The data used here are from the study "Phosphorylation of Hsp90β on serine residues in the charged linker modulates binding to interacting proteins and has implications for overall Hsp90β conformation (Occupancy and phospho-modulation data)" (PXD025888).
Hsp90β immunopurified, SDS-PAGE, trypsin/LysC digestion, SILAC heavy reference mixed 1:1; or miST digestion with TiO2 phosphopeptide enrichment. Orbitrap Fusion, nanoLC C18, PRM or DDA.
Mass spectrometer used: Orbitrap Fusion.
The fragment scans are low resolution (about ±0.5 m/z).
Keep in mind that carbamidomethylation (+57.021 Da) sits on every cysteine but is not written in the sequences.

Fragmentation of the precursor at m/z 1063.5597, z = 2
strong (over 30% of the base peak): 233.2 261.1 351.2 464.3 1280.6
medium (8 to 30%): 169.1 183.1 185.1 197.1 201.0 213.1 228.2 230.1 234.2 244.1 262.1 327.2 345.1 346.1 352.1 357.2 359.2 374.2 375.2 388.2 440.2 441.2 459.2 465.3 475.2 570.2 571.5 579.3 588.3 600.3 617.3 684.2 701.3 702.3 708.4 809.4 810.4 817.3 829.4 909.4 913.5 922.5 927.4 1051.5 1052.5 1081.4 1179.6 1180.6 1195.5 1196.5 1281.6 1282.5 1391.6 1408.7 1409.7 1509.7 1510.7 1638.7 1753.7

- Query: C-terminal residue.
  Lysine [K].

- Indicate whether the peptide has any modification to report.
  Yes, this peptide carries a heavy SILAC label on K18.

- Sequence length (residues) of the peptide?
  It has 18 residues.

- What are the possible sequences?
  LFLNETQTQEITEDIPVK[Label:13C(6)15N(2)] 0.99

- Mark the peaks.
  351.2: y3 | 464.3: y4 | 579.3: y5 | 708.4: y6 | 809.4: y7 | 922.5: y8 | 1051.5: y9 | 1179.6: y10 | 1280.6: y11 | 1408.7: y12 | 1509.7: y13 | 1638.7: y14 | 261.1: b2 | 374.2: b3 | 617.3: b5 | 1391.6: y12-NH3 | 600.3: b5-NH3 | 701.3: b6-NH3 | 829.4: b7-NH3 | 233.2: a2 | 352.1: y3 M+1 | 465.3: y4 M+1 | 810.4: y7 M+1 | 1052.5: y9 M+1 | 1180.6: y10 M+1 | 1281.6: y11 M+1 | 1409.7: y12 M+1

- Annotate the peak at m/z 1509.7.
  The signal at m/z 1509.7 is annotated y13: the last 13 residues (TQTQEITEDIPVK), charge 1+.

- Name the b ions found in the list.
  b2, b3 and b5.

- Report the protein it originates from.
  Isoleucine--tRNA ligase, cytoplasmic (IARS1, P41252), residues 1227 to 1244.